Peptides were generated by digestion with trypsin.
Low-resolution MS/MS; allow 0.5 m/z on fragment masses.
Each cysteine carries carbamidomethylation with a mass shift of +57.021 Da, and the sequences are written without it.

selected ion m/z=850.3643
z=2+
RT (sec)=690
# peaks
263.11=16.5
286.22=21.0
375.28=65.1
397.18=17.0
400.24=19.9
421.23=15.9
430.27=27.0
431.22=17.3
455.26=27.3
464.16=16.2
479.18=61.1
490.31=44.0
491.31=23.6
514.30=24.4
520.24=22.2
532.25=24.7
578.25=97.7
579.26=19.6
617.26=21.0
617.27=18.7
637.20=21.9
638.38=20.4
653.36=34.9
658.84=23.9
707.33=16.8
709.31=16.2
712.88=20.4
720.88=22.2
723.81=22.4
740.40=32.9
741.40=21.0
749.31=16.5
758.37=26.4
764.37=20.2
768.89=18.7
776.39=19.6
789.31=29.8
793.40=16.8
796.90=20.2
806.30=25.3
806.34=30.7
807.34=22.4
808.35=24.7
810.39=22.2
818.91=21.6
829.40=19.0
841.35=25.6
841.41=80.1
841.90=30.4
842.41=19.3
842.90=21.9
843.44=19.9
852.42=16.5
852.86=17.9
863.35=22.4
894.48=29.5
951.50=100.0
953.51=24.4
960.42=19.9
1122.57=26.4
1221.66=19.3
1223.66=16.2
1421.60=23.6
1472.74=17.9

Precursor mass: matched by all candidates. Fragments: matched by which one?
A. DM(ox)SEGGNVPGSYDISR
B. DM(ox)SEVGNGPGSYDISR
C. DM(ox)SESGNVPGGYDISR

It's B: DM(ox)SEVGNGPGSYDISR. Compare the matched b and y ions: 12 for A, 15 for B and 6 for C.

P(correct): 99%
Fragment matches: 951.50 -> y9; 578.25 -> b5; 841.41 -> precursor-H2O++; 375.28 -> y3; 479.18 -> b4; 490.31 -> y4; 653.36 -> y5; 740.40 -> y6; 806.34 -> b8; 789.31 -> b8-NH3; 894.48 -> y8; 1122.57 -> y11; 1421.60 -> b14-NH3; 617.26 -> b6-H2O; 960.42 -> b10; 579.26 -> b5 13C; 1221.66 -> y12; 263.11 -> b2; 749.31 -> b7